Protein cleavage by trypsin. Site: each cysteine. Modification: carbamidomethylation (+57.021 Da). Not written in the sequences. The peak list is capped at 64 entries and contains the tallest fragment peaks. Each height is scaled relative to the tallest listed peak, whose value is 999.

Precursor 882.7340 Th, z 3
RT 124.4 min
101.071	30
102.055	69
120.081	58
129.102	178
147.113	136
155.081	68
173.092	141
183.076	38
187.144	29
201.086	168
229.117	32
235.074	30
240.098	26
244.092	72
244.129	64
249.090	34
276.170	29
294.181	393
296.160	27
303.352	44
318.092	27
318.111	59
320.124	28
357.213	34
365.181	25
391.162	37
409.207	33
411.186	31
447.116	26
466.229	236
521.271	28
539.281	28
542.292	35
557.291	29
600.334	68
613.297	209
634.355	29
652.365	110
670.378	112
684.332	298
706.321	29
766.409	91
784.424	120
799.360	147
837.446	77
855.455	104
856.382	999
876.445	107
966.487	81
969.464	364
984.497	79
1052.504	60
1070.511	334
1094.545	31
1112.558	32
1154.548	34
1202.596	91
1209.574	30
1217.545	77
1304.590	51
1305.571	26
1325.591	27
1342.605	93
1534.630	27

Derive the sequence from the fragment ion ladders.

The neutral mass is 2645.180 Da for the 3+ precursor at m/z 882.7340.

y series, read from the C-terminus, beginning at water plus a proton (19.018):
y1 147.113: +128.095 = K
y2 294.181: +147.068 = F
y3 409.207: +115.026 = D
y4 466.229: +57.022 = G
y5 613.297: +147.068 = F
y6 684.332: +71.035 = A
y7 799.360: +115.028 = D
y8 856.382: +57.022 = G
y9 969.464: +113.082 = L/I
y10 1070.511: +101.047 = T
y11 1217.545: +147.034 = M(+15.99)
y12 1304.590: +87.045 = S
y14 1534.630: +230.040 = tentatively D + D
What remains between the final y ion and the whole peptide (MH+)? 1111.56 = residues not identified by this step

The b ions, taken from the N-terminus, build up from a proton (1.007):
b2 201.086: +200.079 = possibly A + E
b? 557.291: +356.205 = residues not identified by this step
b? 670.378: +113.087 = L/I
b? 784.424: +114.046 = N
b? 855.455: +71.031 = A
b? 984.497: +129.042 = E
b? 1112.558: +128.061 = Q
b? 1342.605: +230.047 = tentatively D + D

Sequence with mass gaps: [200.079 Da][356.205 Da]LNAEQ[230.047 Da]SM[Oxidation]TLGDAFGDFK. L stands for leucine or isoleucine, which have the same mass.

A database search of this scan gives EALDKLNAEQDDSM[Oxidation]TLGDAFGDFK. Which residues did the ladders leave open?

EA accounts for the 200.079 gap (calc. 200.080).
LDK accounts for the 356.205 gap (calc. 356.206).
DD accounts for the 230.047 gap (calc. 230.054).
Whole peptide: calculated 2645.180 Da, measured 2645.180.

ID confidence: confident
What each peak is: 147.113: y1, 294.181: y2, 409.207: y3, 466.229: y4, 613.297: y5, 684.332: y6, 799.360: y7, 856.382: y8, 969.464: y9, 1070.511: y10, 1217.545: y11, 1304.590: y12, 1534.630: y14, 201.086: b2, 557.291: b5, 670.378: b6, 784.424: b7, 855.455: b8, 984.497: b9, 1112.558: b10, 1342.605: b12, 129.102: y1-H2O, 276.170: y2-H2O, 1052.504: y10-H2O, 183.076: b2-H2O, 296.160: b3-H2O, 411.186: b4-H2O, 539.281: b5-H2O, 652.365: b6-H2O, 766.409: b7-H2O, 837.446: b8-H2O, 966.487: b9-H2O, 1094.545: b10-H2O, 1209.574: b11-H2O, 1325.591: b12-NH3, 706.321: b13-H2O²⁺, 102.055: a1, 173.092: a2, 229.117: int(LD), 235.074: int(SM[Oxidation]), 244.092: int(QD), 244.129: int(DK), 249.090: int(M[Oxidation]T), 318.092: int(DDS), 320.124: int(FGD), 357.213: int(LDK), 391.162: int(GDAF), 101.071: imm. Q, 120.081: imm. F